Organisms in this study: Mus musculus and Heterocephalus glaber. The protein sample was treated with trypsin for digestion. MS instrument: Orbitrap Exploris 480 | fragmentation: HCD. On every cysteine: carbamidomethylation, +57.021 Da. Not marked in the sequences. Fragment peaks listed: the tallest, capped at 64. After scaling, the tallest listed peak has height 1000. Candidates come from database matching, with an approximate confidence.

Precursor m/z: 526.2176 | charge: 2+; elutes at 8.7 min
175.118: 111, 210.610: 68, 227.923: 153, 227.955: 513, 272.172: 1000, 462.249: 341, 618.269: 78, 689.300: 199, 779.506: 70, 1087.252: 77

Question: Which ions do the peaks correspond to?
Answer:
y1+: 175.118
y2+: 272.172
y5+: 618.269
y6+: 689.300

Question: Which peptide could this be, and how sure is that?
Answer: NTM[Oxidation]AACDPR
Est. probability: 0.99

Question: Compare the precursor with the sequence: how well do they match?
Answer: With a calculated m/z of 526.2184, the error comes to -1.5 ppm.

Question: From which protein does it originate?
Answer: Tubulin beta chain (Tubb1, G5AKZ6, Heterocephalus glaber), residues 298 to 306.